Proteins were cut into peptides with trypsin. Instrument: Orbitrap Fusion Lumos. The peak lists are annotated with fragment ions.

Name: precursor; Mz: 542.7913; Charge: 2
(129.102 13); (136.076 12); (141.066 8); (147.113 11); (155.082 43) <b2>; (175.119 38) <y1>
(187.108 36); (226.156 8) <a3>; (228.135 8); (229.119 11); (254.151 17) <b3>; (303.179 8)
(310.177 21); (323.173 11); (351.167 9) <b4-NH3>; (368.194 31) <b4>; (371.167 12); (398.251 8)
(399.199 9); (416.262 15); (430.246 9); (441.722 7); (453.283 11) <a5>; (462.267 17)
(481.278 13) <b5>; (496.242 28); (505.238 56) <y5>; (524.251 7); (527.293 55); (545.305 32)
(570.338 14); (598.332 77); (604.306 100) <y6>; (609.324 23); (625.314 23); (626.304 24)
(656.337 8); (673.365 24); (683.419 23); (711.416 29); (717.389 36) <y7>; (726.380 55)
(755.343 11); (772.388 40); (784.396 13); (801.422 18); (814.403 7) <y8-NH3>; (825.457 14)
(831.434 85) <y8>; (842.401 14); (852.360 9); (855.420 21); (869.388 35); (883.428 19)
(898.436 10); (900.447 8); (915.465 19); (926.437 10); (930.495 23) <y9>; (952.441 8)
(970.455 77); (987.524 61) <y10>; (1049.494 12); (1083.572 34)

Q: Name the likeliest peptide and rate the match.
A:
1. PGVNIVGGSER (high)

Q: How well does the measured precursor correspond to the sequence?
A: By calculation the m/z is 542.7909, which means an error of +0.7 ppm.